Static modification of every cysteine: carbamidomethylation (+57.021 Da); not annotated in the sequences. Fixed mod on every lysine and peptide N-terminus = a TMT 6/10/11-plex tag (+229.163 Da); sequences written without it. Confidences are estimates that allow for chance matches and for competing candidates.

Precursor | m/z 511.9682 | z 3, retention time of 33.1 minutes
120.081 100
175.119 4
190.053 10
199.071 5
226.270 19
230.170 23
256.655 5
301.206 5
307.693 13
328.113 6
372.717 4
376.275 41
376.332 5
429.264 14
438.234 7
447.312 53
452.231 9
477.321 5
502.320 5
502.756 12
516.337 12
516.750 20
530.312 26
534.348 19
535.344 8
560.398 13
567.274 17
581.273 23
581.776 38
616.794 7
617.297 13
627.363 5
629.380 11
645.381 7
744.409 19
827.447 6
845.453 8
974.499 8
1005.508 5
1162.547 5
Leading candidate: AQTVDTEIAK
Confidence: very high, 99%
Modifications: only the fixed ones
Elemental formula: C61[13C]8H118N14[15N]2O22
Monoisotopic mass: 1532.8816 Da
Error: +0.8 ppm
Intensity explained: 38%
Bonds covered: 9 of 9
Source protein: Serine/threonine-protein phosphatase 4 regulatory subunit 1 (PPP4R1, Q8TF05)
Taxon: Homo sapiens
Measured neutral mass: 1532.883 Da
Interpreted peaks: {"230.170": "whole tag", "301.206": "b1", "376.275": "y1", "429.264": "b2", "447.312": "y2", "502.320": "a3", "530.312": "b3", "560.398": "y3", "629.380": "b4", "744.409": "b5", "827.447": "b6-H2O", "845.453": "b6", "974.499": "b7"}

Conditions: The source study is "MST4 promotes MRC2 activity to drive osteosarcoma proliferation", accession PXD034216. The biological material was derived from Homo sapiens. Recorded for this sample: strain: SaOS-2; material: osteosarcoma cells; tmt mix: MST4 overexpression and empty vector control, three replicates each. The proteins were cleaved with trypsin. Note that the data were acquired on Orbitrap Fusion with HCD fragmentation.